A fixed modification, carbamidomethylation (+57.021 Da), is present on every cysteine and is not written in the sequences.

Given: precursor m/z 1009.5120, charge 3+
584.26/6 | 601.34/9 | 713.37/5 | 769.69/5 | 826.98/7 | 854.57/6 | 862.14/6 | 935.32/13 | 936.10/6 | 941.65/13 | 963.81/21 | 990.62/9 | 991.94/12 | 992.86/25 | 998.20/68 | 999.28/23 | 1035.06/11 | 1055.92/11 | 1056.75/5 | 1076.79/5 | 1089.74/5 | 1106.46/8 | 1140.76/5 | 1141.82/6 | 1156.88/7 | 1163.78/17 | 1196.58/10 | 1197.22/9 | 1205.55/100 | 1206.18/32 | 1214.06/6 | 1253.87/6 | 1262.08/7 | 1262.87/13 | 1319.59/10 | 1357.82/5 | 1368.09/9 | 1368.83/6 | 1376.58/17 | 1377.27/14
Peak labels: 1205.55 [y22^2+], 963.81 [y17^2+], 1376.58 [b25^2+ or y25^2+], 935.32 [y16^2+ or b17-18^2+], 941.65 [y8], 1055.92 [y19^2+], 1319.59 [y24^2+], 1196.58 [y22-17^2+ or y22-18^2+], 601.34 [b5-17], 1106.46 [y20^2+], 1156.88 [y21^2+], 826.98 [b15-18^2+], 1262.08 [y23^2+], 1141.82 [b21^2+], 1140.76 [y10]
Candidates:
- QFNNNPTTIAGFHLDTDQAPVLDELKK - 0.99
Modifications: none | Mass error: -0.1 ppm | Protein: Uncharacterized protein (NWMN_1746, A0A0H3KHB9) | Observed mass: 3025.514 Da | Residues the ladder does not order: Q1-N3, I9-A10, G11-D17, Q18-A19, P20-V21, L22-K27

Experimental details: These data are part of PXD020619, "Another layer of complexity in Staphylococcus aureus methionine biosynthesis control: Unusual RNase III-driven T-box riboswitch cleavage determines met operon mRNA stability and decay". Taxon: Staphylococcus aureus subsp. aureus str. Newman. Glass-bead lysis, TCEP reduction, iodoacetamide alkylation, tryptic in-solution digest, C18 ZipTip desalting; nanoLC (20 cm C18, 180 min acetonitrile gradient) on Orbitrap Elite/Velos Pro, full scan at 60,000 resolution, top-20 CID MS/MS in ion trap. Conditions of this sample: strain: Newman; material: cells; medium: chemically defined medium without methionine; treatment: methionine addition after methionine deprivation; dose: 10 mM methionine. The protein sample was treated with trypsin for digestion. Fragment m/z values are accurate only to about 0.5.